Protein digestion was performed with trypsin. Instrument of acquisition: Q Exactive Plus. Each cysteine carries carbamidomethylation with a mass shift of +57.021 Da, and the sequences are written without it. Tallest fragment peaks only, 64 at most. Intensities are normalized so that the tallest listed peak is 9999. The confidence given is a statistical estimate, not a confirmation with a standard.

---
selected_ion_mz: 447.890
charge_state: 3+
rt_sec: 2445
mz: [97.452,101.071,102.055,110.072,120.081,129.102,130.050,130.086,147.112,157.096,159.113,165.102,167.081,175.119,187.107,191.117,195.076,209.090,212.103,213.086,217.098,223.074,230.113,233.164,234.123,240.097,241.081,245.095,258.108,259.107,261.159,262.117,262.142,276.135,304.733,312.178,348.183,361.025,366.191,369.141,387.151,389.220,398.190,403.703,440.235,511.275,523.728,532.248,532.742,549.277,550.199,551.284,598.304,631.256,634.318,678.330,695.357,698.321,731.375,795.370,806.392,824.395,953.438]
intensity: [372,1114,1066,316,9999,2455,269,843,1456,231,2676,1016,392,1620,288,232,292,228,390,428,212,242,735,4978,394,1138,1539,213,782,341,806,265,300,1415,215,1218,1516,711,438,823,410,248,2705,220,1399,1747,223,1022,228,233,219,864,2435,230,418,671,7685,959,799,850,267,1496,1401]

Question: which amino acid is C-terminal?
R, arginine.

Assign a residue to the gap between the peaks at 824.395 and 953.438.
The gap equals 129.043 and corresponds to glutamate (E), which has a residue mass of 129.043.

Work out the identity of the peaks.
101.071 (imm. Q) | 102.055 (imm. E) | 110.072 (imm. H) | 120.081 (imm. F) | 175.119 (y(1)) | 230.113 (QE-CO internal) | 233.164 (a(2)) | 240.097 (QE-H2O internal) | 258.108 (QE internal) | 261.159 (b(2)) | 276.135 (FQ internal) | 312.178 (y(2)) | 348.183 (y(6)++) | 369.141 (QEE-H2O internal) | 387.151 (QEE internal) | 389.220 (b(3)) | 403.703 (y(7)-H2O++) | 440.235 (y(3)) | 511.275 (y(4)) | 532.248 (y(9)-H2O++) | 532.742 (y(9)-NH3++) | 598.304 (y(5)) | 678.330 (y(6)-NH3) | 695.357 (y(6)) | 806.392 (y(7)-H2O) | 824.395 (y(7)) | 953.438 (y(8))

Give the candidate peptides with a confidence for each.
LFQEEPSAQHR
Match probability: 0.99

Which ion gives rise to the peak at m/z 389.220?
At m/z 389.220: b(3), corresponding to the first 3 residues (LFQ), charge 1+.

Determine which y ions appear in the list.
y1, y2, y3, y4, y5, y6, y7 and y8.

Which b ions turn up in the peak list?
b2 and b3.

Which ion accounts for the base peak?
Ion: imm. F. m/z: 120.081. Corresponds to the immonium ion of phenylalanine.